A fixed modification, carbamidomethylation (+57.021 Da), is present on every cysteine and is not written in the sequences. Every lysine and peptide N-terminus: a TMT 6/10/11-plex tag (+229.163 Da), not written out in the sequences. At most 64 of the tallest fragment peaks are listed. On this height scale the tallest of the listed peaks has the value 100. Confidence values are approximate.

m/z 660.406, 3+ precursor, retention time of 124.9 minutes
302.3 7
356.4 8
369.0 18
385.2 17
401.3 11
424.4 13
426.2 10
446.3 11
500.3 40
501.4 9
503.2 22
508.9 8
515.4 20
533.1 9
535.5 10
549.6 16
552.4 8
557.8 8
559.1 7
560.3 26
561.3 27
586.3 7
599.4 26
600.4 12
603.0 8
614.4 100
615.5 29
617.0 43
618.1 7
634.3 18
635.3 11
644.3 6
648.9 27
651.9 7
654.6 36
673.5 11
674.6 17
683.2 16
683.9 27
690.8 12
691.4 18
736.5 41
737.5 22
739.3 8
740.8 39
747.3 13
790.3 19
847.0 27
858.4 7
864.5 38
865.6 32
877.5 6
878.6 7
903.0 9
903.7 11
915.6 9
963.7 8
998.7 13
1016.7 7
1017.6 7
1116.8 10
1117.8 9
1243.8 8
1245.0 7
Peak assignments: 401.3 y3 +LLR | 500.3 y4 +V | 599.4 y5 +V | 736.5 y6 +H | 864.5 y7 +Q | 963.7 y8 +V | 533.1 y9 2+ +T | 561.3 y10 2+ +G | 683.9 y12 2+ +PF | 515.4 b3 +TLA | 614.4 b4 +V | 858.4 b6 +PF | 915.6 b7 +G | 1016.7 b8 +T | 508.9 b8 2+ | 1243.8 b10 +VQ | 690.8 b11 2+ +H | 740.8 b12 2+ +V | 790.3 b13 2+ +V | 847.0 b14 2+ +L | 903.0 b15 2+ +L | 552.4 y10-H2O 2+ | 426.2 b2-H2O | 586.3 a4 | 654.6 precursor-H2O 3+ | 501.4 y4 13C | 600.4 y5 13C | 615.5 b4 13C | 737.5 y6 13C | 1245.0 b10 13C
Peptide candidates:
1. TLAVPFGTVQHVVLLR (99%)
Modified residues: only the fixed ones; Formula: C90[13C]4H156N23[15N]O22; Explained intensity: 58%; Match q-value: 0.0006; Protein match: Polypyrimidine tract-binding protein 3 (PAPYR_3350, A0ABQ8USK8); Species: Paratrimastix pyriformis; Cleavage: one end was not made by the enzyme

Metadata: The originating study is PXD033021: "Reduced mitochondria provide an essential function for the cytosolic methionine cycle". Derived from Paratrimastix pyriformis. Experimental condition: material: cells; tmt channels: differential centrifugation subcellular fractions (LOPIT). The digesting enzyme was trypsin. MS/MS on Orbitrap Fusion, fragmentation by CID. Fragments were measured at unit resolution, so match them within 0.5 m/z.